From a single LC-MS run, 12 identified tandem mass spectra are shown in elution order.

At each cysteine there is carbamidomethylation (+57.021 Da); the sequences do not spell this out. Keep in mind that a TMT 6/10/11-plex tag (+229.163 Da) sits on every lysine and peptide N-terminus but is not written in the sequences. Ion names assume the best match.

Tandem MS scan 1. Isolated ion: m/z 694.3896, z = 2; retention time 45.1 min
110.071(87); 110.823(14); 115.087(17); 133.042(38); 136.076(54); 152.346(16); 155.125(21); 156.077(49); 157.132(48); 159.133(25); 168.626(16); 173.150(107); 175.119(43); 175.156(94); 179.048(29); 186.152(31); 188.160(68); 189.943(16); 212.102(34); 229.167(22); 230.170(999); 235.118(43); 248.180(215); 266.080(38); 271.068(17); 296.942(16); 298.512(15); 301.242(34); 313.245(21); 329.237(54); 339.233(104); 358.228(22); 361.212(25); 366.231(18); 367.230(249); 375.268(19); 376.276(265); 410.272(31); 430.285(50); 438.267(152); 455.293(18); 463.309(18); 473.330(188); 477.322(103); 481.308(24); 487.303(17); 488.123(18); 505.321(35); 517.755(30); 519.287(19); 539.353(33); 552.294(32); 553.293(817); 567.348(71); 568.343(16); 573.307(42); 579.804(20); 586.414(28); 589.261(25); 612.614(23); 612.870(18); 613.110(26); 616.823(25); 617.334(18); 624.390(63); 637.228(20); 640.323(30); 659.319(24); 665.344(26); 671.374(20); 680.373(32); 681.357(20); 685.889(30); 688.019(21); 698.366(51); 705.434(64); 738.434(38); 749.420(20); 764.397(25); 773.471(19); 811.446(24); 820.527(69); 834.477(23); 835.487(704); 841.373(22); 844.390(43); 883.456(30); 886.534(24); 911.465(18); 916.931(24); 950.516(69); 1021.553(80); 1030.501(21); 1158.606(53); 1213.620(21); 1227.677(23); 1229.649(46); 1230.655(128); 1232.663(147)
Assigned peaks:
376.276,y1 +K
477.322,y2 +T
624.390,y3 +F
738.434,y4 +N
835.487,y5 +P
950.516,y6 +D
1021.553,y7 +A
367.230,b1 +H
438.267,b2 +A
553.293,b3 +D
764.397,b5 +PN
911.465,b6 +F
361.212,y4-NH3^2+
339.233,a1
410.272,a2
212.102,int(PN)
110.071,Imm-H
230.170,cleaved tag
Candidate: HADPNFTK, very strong

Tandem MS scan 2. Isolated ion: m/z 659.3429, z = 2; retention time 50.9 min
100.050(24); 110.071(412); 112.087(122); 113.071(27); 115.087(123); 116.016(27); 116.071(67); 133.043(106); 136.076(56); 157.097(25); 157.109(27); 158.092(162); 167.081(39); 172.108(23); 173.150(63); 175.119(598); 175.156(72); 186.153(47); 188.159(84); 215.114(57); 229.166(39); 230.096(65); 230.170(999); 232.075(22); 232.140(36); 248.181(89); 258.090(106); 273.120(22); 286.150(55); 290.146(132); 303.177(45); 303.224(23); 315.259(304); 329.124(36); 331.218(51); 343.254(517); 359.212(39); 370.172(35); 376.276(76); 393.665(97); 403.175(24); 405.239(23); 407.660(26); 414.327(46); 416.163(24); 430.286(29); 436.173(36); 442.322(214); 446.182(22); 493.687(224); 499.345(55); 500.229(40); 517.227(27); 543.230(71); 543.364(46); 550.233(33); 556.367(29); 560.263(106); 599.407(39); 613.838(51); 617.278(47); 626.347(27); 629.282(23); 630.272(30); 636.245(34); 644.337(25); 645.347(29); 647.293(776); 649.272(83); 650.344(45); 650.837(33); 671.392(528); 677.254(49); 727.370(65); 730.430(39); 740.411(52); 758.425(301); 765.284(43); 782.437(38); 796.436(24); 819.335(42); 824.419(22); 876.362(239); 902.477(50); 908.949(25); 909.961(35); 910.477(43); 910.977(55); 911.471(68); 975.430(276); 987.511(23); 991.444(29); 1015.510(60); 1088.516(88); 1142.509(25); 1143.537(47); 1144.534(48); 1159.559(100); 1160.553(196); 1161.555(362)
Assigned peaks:
175.119,y1 +R
232.140,y2 +G
303.177,y3 +A
560.263,y5 +PC
647.293,y6 +S
819.335,y8 +GD
876.362,y9 +G
975.430,y10 +V
343.254,b1 +L
442.322,b2 +V
499.345,b3 +G
556.367,b4 +G
671.392,b5 +D
758.425,b6 +S
1015.510,b8 +PC
157.109,y1-H2O
158.092,y1-NH3
215.114,y2-NH3
286.150,y3-NH3
446.182,y4-NH3
543.230,y5-NH3
629.282,y6-H2O
630.272,y6-NH3
740.411,b6-H2O
315.259,a1
414.327,a2
730.430,a6
987.511,a8
650.344,prec-H2O^2+
157.097,int(VG)
230.096,int(PC-CO)
232.075,int(CA)
258.090,int(PC)
416.163,int(SPCA)
112.087,Imm-R-NH3
133.043,Imm-C(cam)
230.170,cleaved tag
Candidate: LVGGDSPCAGR, very strong

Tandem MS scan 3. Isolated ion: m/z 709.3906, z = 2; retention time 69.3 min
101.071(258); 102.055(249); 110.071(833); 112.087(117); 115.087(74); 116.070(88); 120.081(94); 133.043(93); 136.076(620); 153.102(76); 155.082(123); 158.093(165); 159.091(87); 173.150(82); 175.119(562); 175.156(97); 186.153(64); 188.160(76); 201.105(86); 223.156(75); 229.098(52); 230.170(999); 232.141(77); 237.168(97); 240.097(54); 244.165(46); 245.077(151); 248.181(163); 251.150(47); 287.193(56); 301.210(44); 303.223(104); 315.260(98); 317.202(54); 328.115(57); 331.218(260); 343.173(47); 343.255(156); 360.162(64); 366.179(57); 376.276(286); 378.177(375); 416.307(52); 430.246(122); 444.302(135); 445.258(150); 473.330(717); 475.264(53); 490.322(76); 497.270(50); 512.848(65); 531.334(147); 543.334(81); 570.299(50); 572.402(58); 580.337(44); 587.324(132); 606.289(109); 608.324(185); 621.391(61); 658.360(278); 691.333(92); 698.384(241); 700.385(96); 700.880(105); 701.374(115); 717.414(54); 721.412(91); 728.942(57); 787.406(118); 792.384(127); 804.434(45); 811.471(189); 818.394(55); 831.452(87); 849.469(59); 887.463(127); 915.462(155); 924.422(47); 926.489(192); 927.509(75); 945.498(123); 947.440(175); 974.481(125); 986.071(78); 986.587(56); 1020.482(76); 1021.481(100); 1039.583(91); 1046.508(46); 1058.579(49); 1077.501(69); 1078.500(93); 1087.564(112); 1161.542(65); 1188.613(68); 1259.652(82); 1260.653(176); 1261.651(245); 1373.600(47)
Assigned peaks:
175.119,y1 +R
232.141,y2 +G
587.324,y5 +NLQ
701.374,y6 +N
974.481,y8 +SW
1087.564,y9 +I
331.218,b1 +T
444.302,b2 +I
531.334,b3 +S
717.414,b4 +W
831.452,b5 +N
945.498,b6 +N
1058.579,b7 +L
158.093,y1-NH3
343.173,y3-NH3
570.299,y5-NH3
303.223,a1
416.307,a2
700.385,prec-H2O^2+
700.880,prec-NH3^2+
101.071,Imm-Q
112.087,Imm-R-NH3
159.091,Imm-W
230.170,cleaved tag
Candidate: TISWNNLQGR, very strong

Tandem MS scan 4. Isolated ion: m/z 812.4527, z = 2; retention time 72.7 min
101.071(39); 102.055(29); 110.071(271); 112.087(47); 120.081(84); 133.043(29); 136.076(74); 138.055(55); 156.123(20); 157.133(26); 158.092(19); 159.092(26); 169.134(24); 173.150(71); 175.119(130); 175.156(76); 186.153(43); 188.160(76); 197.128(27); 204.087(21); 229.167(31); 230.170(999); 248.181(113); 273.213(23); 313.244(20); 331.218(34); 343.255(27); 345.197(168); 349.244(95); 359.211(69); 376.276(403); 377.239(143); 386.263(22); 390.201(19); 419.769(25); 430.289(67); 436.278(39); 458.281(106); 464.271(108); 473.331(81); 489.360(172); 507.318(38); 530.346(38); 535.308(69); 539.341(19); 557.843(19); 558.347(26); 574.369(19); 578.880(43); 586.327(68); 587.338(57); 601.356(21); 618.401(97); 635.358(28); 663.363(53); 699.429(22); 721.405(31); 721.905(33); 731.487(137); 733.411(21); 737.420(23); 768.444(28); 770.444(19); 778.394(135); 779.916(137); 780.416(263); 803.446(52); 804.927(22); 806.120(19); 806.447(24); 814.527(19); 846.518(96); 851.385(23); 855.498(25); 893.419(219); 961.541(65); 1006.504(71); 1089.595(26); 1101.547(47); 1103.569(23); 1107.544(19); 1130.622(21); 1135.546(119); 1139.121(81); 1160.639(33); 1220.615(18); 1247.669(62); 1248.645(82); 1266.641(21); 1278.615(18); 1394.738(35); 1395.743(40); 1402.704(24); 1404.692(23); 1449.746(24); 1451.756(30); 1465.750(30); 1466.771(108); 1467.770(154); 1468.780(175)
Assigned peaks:
376.276,y1 +K
489.360,y2 +I
618.401,y3 +E
731.487,y4 +I
846.518,y5 +D
961.541,y6 +D
1089.595,y7 +Q
1160.639,y8 +A
1247.669,y9 +S
377.239,b1 +F
464.271,b2 +S
535.308,b3 +A
663.363,b4 +Q
778.394,b5 +D
893.419,b6 +D
1006.504,b7 +I
1135.546,b8 +E
349.244,a1
436.278,a2
507.318,a3
803.446,prec-H2O^2+
101.071,Imm-Q
102.055,Imm-E
120.081,Imm-F
230.170,cleaved tag
Candidate: FSAQDDIEIK, very strong

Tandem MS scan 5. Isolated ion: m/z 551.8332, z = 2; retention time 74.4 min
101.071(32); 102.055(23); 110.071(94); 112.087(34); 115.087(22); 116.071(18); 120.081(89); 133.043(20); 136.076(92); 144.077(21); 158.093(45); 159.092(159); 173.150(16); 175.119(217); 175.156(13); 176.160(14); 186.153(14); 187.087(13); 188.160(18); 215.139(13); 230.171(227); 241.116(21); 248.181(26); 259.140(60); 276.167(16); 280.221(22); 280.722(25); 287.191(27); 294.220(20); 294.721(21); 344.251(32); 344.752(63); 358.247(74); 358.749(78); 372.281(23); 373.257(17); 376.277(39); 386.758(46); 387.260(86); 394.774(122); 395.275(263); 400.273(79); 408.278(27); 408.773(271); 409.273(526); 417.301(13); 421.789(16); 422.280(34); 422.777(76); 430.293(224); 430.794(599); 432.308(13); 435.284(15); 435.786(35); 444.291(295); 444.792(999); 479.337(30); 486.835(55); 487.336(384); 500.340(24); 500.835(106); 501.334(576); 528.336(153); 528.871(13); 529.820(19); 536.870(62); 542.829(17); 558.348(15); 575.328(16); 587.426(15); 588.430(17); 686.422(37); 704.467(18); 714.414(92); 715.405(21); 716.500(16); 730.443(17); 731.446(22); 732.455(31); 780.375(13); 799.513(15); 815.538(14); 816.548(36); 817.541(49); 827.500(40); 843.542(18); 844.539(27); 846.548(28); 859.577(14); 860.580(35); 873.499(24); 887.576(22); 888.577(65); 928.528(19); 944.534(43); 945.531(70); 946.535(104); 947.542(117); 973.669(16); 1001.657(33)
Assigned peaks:
175.119,y1 +R
276.167,y2 +T
575.328,y4 +WL
287.191,b1 +G
400.273,b2 +L
528.336,b3 +Q
714.414,b4 +W
827.500,b5 +L
158.093,y1-NH3
259.140,y2-NH3
372.281,a2
500.340,a3
686.422,a4
542.829,prec-H2O^2+
101.071,Imm-Q
112.087,Imm-R-NH3
159.092,Imm-W
230.171,cleaved tag
Candidate: GLQWLTR, strong

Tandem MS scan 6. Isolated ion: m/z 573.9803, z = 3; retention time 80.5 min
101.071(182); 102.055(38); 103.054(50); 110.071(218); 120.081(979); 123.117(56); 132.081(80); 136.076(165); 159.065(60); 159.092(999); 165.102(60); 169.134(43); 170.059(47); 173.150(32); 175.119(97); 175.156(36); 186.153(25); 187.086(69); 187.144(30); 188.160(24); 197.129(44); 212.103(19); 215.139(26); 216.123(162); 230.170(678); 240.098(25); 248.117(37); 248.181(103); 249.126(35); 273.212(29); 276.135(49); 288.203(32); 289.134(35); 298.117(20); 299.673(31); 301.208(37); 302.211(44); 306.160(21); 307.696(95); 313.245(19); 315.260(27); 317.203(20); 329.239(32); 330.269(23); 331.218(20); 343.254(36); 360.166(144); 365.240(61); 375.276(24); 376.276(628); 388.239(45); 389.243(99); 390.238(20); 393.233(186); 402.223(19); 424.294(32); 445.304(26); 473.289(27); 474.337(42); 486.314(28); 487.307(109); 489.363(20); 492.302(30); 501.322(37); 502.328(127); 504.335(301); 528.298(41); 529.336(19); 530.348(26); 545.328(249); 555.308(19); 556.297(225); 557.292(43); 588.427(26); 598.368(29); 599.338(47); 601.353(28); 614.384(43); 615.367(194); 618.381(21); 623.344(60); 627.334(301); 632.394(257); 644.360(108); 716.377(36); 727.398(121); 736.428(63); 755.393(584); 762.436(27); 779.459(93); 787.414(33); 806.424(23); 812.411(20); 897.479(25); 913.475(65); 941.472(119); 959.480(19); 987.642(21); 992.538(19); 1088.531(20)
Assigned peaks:
376.276,y1 +K
504.335,y2 +Q
632.394,y3 +Q
779.459,y4 +F
390.238,y4^2+
393.233,b1 +Y
556.297,b2 +Y
627.334,b3 +A
755.393,b4 +Q
941.472,b5 +W
1088.531,b6 +F
487.307,y2-NH3
614.384,y3-H2O
615.367,y3-NH3
762.436,y4-NH3
365.240,a1
528.298,a2
599.338,a3
727.398,a4
913.475,a5
276.135,int(FQ)
101.071,Imm-Q
120.081,Imm-F
136.076,Imm-Y
159.092,Imm-W
230.170,cleaved tag
Candidate: YYAQWFQQK, very strong

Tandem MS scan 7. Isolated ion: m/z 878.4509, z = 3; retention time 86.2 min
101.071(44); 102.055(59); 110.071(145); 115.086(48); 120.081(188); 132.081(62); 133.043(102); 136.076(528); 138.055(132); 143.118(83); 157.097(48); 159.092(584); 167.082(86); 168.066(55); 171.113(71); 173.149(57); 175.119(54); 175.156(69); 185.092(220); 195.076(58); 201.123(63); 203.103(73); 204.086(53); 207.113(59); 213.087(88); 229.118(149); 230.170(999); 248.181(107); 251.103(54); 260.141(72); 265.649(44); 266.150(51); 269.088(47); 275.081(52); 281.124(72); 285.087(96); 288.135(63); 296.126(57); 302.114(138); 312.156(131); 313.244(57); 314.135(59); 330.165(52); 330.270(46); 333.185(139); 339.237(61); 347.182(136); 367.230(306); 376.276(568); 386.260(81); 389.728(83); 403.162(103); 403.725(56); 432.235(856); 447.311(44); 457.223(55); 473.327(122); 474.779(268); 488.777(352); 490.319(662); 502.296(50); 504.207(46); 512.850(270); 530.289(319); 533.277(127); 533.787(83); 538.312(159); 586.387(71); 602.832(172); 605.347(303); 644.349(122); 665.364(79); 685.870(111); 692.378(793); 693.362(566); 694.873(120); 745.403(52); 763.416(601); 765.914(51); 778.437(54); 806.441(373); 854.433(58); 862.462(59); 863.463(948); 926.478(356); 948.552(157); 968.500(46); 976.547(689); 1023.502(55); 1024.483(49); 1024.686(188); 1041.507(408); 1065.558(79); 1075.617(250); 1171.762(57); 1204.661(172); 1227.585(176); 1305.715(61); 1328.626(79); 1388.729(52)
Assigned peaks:
376.276,y1 +K
490.319,y2 +N
605.347,y3 +D
692.378,y4 +S
763.416,y5 +A
926.478,y6 +Y
1041.507,y7 +D
1227.585,y8 +W
1328.626,y9 +T
367.230,b1 +H
530.289,b2 +Y
265.649,b2^2+
693.362,b3 +Y
347.182,b3^2+
806.441,b4 +I
403.725,b4^2+
863.463,b5 +G
432.235,b5^2+
976.547,b6 +I
488.777,b6^2+
1075.617,b7 +V
538.312,b7^2+
1204.661,b8 +E
602.832,b8^2+
1305.715,b9 +T
854.433,b12^2+ +TWD
745.403,y5-H2O
1023.502,y7-H2O
1024.483,y7-NH3
644.349,b9-H2O^2+
694.873,b10-H2O^2+
339.237,a1
502.296,a2
665.364,a3
948.552,a6
143.118,int(IG-CO)
171.113,int(IG)
185.092,int(TT-H2O)
201.123,int(VE-CO)
203.103,int(TT)
229.118,int(VE)
260.141,int(TW-CO)
288.135,int(TW)
302.114,int(WD)
312.156,int(VET-H2O)
330.165,int(VET)
403.162,int(TWD)
504.207,int(TTWD)
102.055,Imm-E
110.071,Imm-H
136.076,Imm-Y
159.092,Imm-W
230.170,cleaved tag
Candidate: HYYIGIVETTWDYASDNK, very strong

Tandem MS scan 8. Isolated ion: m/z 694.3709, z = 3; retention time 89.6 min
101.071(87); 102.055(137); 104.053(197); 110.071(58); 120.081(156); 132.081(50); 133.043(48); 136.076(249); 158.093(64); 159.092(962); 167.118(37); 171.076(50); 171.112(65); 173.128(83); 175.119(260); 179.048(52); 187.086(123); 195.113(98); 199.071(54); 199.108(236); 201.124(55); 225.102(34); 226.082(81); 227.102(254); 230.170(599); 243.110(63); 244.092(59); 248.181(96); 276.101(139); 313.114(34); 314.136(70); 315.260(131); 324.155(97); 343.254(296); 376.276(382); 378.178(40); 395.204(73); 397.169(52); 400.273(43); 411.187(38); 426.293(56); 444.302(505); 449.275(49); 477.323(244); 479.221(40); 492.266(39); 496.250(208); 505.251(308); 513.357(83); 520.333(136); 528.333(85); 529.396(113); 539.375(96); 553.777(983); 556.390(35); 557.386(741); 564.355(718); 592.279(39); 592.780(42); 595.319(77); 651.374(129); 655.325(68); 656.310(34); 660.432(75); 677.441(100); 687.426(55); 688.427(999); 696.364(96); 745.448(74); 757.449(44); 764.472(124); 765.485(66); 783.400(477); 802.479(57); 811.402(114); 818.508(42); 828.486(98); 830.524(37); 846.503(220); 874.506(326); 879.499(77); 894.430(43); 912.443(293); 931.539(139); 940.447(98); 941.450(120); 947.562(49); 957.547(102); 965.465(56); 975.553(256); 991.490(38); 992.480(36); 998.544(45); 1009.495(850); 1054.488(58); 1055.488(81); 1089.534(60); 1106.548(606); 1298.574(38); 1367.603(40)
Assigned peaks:
175.119,y1 +R
395.204,y3 +GY
496.250,y4 +T
595.319,y5 +V
696.364,y6 +T
783.400,y7 +S
912.443,y8 +E
1009.495,y9 +P
505.251,y9^2+
1106.548,y10 +P
553.777,y10^2+
343.254,b1 +I
444.302,b2 +T
557.386,b3 +I
688.427,b4 +M
874.506,b5 +W
975.553,b6 +T
158.093,y1-NH3
378.178,y3-NH3
479.221,y4-NH3
894.430,y8-H2O
991.490,y9-H2O
426.293,b2-H2O
539.375,b3-H2O
957.547,b6-H2O
315.260,a1
529.396,a3
660.432,a4
947.562,a6
167.118,int(PP-CO)
171.112,int(TP-CO)
173.128,int(TV-CO)
195.113,int(PP)
199.108,int(TP)
201.124,int(TV)
227.102,int(PE)
314.136,int(PES)
324.155,int(PPE)
411.187,int(PPES)
102.055,Imm-E
104.053,Imm-M
136.076,Imm-Y
159.092,Imm-W
230.170,cleaved tag
Candidate: ITIMWTPPESTVTGYR, very strong

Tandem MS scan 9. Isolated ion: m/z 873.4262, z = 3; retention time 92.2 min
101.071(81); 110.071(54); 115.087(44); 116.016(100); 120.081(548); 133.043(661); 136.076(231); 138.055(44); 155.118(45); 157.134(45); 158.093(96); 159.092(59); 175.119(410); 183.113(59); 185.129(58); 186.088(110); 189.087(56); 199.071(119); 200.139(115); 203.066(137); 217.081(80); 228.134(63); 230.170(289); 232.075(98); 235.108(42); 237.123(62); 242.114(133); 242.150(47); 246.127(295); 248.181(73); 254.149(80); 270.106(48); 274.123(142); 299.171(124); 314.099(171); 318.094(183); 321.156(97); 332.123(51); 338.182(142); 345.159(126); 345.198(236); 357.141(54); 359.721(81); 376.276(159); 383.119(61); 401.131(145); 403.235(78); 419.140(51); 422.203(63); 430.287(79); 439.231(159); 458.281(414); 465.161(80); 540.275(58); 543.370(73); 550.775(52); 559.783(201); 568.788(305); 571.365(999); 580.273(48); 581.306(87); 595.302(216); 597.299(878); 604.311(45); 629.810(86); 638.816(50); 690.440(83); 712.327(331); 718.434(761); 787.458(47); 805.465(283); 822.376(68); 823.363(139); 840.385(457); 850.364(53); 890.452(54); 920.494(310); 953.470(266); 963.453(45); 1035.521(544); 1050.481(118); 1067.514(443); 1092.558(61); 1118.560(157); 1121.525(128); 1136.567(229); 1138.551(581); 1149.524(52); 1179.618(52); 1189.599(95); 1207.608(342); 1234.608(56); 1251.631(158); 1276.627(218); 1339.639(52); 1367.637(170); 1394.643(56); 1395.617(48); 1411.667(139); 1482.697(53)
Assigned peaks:
175.119,y1 +R
338.182,y2 +Y
439.231,y3 +T
540.275,y4 +T
597.299,y5 +G
712.327,y6 +D
840.385,y7 +Q
953.470,y8 +L
1067.514,y9 +N
1138.551,y10 +A
1251.631,y11 +L
1411.667,y12 +C
1482.697,y13 +A
345.198,b1 +D
458.281,b2 +L
571.365,b3 +L
718.434,b4 +F
805.465,b5 +S
920.494,b6 +D
1035.521,b7 +D
1136.567,b8 +T
1207.608,b9 +A
1367.637,b10 +C
158.093,y1-NH3
321.156,y2-NH3
422.203,y3-NH3
580.273,y5-NH3
822.376,y7-H2O
823.363,y7-NH3
1050.481,y9-NH3
1121.525,y10-NH3
1234.608,y11-NH3
1394.643,y12-NH3
787.458,b5-H2O
1118.560,b8-H2O
1189.599,b9-H2O
430.287,a2
543.370,a3
690.440,a4
1179.618,a9
1339.639,a10
157.134,int(LA-CO)
185.129,int(LA)
186.088,int(AN)
189.087,int(DT-CO)
199.071,int(DT-H2O)
200.139,int(NL-CO)
203.066,int(SD)
217.081,int(DT)
228.134,int(NL)
232.075,int(AC)
235.108,int(FS)
242.150,int(LQ)
246.127,int(CL-CO)
274.123,int(CL)
299.171,int(LAN)
318.094,int(SDD)
345.159,int(ACL)
419.140,int(SDDT)
465.161,int(FSDD)
101.071,Imm-Q
120.081,Imm-F
133.043,Imm-C(cam)
136.076,Imm-Y
230.170,cleaved tag
Candidate: DLLFSDDTACLANLQDGTTYR, very strong

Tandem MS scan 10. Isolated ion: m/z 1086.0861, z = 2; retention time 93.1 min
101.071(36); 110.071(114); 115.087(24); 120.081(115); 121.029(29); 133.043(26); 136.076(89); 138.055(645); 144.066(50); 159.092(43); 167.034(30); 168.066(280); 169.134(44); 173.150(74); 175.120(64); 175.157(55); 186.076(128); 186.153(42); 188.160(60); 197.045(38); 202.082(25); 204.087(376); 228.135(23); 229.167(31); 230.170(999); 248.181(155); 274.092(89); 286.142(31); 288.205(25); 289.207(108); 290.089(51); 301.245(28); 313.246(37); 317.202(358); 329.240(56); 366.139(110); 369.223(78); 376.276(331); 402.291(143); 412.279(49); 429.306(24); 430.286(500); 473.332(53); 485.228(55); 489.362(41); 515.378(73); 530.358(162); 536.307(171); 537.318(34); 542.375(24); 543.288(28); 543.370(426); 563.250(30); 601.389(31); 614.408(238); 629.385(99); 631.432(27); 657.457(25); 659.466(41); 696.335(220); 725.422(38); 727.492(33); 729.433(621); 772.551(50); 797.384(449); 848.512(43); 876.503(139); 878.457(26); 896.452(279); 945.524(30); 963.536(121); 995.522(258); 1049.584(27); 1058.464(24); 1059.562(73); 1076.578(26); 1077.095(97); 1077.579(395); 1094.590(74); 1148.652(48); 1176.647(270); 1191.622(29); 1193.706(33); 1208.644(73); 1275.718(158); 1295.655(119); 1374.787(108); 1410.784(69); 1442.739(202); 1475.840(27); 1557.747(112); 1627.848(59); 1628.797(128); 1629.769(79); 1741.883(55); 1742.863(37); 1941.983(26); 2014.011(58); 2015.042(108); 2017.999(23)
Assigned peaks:
376.276,y1 +K
536.307,y2 +C
696.335,y3 +C
797.384,y4 +T
896.452,y5 +V
995.522,y6 +V
1094.590,y7 +V
1208.644,y8 +N
1295.655,y9 +S
1442.739,y10 +F
1557.747,y11 +D
1628.797,y12 +A
1741.883,y13 +L
317.202,b1 +S
430.286,b2 +L
543.370,b3 +L
614.408,b4 +A
729.433,b5 +D
876.503,b6 +F
963.536,b7 +S
1077.579,b8 +N
1176.647,b9 +V
1275.718,b10 +V
1374.787,b11 +V
1475.840,b12 +T
1076.578,y7-H2O
412.279,b2-H2O
945.524,b7-H2O
1059.562,b8-H2O
289.207,a1
402.291,a2
515.378,a3
848.512,a6
1049.584,a8
1148.652,a9
202.082,int(SN)
120.081,Imm-F
133.043,Imm-C(cam)
230.170,cleaved tag
Candidate: SLLADFSNVVVTCCK, very strong

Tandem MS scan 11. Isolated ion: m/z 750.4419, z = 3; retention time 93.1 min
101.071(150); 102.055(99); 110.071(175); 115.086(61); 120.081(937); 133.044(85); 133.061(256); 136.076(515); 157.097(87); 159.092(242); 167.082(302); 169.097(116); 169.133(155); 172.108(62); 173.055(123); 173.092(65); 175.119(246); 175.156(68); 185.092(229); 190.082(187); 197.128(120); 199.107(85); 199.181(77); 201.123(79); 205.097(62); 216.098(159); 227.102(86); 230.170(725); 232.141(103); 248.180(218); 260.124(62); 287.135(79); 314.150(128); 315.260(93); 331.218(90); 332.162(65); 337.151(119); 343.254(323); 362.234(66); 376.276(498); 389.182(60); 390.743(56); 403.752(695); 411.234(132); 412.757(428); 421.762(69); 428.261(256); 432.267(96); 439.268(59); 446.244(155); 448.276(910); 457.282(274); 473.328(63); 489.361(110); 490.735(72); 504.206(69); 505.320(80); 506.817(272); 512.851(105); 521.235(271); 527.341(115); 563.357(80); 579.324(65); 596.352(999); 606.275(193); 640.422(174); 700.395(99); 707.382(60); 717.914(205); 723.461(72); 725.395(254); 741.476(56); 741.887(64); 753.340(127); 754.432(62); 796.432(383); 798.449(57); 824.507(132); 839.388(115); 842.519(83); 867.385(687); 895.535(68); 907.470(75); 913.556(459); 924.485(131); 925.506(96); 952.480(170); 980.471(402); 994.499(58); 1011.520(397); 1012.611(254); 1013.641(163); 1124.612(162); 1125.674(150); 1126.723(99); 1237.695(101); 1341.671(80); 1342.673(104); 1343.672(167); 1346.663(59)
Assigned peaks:
175.119,y1 +R
232.141,y2 +G
428.261,y4 +PV
596.352,y6 +PA
725.395,y7 +E
796.432,y8 +A
924.485,y9 +Q
1011.520,y10 +S
1124.612,y11 +L
1237.695,y12 +L
343.254,b1 +I
527.341,b3 +PS
640.422,b4 +L
741.476,b5 +T
842.519,b6 +T
913.556,b7 +A
411.234,y4-NH3
579.324,y6-NH3
707.382,y7-H2O
907.470,y9-NH3
994.499,y10-NH3
723.461,b5-H2O
824.507,b6-H2O
315.260,a1
287.135,int(SQA)
101.071,Imm-Q
102.055,Imm-E
230.170,cleaved tag
Candidate: IPSLTTAVLLSQAEPAPVGR, very strong

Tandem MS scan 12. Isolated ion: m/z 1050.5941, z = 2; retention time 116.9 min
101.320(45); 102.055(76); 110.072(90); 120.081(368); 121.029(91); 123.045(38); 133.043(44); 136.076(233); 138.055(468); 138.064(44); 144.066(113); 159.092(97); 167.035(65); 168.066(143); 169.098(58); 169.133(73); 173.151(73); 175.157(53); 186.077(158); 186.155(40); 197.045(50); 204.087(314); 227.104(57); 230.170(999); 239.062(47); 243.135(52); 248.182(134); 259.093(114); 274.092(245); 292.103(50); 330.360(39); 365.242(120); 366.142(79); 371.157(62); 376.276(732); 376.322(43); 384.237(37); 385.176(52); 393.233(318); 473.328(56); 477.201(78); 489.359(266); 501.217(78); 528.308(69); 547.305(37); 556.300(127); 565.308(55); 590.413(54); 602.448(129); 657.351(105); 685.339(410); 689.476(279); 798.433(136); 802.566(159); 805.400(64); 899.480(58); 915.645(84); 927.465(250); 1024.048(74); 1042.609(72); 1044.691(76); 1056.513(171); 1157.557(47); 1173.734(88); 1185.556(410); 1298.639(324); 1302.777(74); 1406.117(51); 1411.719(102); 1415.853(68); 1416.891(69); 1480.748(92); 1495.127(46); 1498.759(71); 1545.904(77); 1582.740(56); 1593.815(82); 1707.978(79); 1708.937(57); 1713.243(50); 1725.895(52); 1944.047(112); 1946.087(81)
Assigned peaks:
376.276,y1 +K
489.359,y2 +I
602.448,y3 +L
689.476,y4 +S
802.566,y5 +I
915.645,y6 +I
1044.691,y7 +E
1173.734,y8 +E
1302.777,y9 +E
1415.853,y10 +L
1707.978,y12 +YE
393.233,b1 +Y
556.300,b2 +Y
685.339,b3 +E
798.433,b4 +L
927.465,b5 +E
1056.513,b6 +E
1185.556,b7 +E
1298.639,b8 +I
1411.719,b9 +I
1498.759,b10 +S
1480.748,b10-H2O
1593.815,b11-H2O
365.242,a1
528.308,a2
657.351,a3
899.480,a5
1157.557,a7
243.135,int(EL)
259.093,int(EE)
501.217,int(ELEE)
102.055,Imm-E
136.076,Imm-Y
230.170,cleaved tag
Candidate: YYELEEEIISLIK, very strong

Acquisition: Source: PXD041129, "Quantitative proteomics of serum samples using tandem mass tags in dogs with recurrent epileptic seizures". The sample under study is from Canis lupus. Proteins were cut into peptides with trypsin. Instrument of acquisition: Q Exactive.